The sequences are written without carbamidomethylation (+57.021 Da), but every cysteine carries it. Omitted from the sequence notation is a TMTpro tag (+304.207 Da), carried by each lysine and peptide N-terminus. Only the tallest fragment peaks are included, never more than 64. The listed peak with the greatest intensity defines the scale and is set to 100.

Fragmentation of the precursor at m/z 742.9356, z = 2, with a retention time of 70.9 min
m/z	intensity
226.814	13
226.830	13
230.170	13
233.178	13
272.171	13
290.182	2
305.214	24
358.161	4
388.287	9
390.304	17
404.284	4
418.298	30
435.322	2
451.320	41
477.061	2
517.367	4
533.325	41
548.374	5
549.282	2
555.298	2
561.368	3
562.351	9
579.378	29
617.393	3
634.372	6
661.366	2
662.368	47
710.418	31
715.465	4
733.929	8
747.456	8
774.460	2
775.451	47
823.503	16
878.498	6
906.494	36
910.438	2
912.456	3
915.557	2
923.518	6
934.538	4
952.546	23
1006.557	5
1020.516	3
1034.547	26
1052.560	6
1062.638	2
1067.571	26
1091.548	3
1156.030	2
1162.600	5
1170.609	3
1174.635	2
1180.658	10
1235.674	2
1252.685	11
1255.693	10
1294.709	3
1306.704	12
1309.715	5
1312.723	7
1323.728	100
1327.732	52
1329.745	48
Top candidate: IDELMQK
Probability correct: 99%
Modifications: only the fixed ones
Formula: C53[13C]14H115N11[15N]4O19S
Precursor error: +0.1 ppm
Cleavages seen: 6 of 6
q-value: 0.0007
Observed mass: 1483.857 Da
Explained peaks: 662.37 b(3) | 775.45 b(4) | 451.32 y(1) | 533.33 b(2) | 906.49 b(5) | 710.42 y(3) | 418.30 b(1) | 579.38 y(2) | 1034.55 b(6) | 1067.57 y(6) | 305.21 cleaved tag | 952.55 y(5) | 390.30 a(1) | 823.50 y(4) | 562.35 y(2)-17 | 733.93 p-18(2+) | 747.46 a(4) | 634.37 a(3) | 878.50 a(5) | 1006.56 a(6) | 934.54 y(5)-18 | 358.16 DEL internal | 561.37 y(2)-18

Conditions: Cleaved with trypsin. MS used: Orbitrap Fusion Lumos.